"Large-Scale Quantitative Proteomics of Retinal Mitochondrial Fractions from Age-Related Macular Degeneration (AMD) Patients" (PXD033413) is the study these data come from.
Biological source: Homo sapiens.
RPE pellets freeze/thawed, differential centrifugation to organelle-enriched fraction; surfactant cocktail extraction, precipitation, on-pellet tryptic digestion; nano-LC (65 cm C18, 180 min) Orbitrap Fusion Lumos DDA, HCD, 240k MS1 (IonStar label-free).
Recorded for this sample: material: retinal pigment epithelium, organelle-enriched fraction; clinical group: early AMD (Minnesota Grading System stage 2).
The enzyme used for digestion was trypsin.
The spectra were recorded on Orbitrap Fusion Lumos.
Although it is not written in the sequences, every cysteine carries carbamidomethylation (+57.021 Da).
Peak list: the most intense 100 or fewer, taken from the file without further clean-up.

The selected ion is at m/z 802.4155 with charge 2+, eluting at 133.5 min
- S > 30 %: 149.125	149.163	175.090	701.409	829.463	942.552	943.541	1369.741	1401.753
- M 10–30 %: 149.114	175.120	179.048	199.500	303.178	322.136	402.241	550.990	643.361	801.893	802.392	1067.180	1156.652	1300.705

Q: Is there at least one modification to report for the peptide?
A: No, none.

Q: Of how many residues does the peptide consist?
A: It contains 14 residues.

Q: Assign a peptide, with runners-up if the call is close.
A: AMTGSDVLQWIVQR, confident, 99%

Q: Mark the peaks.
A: y1 = 175.12, y2 = 303.18, y3 = 402.24, y5 = 701.41, y6 = 829.46, y7 = 942.55, y9 = 1156.65, y11 = 1300.71, y12 = 1401.75, a2 = 175.09

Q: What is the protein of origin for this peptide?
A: Regulator of G-protein signaling 9 (RGS9, O75916), residues 49 to 62.

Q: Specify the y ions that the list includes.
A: y1, y2, y3, y5, y6, y7, y9, y11 and y12.

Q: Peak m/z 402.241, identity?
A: The peak at m/z 402.241 is y3: the last 3 residues (VQR), charge 1+.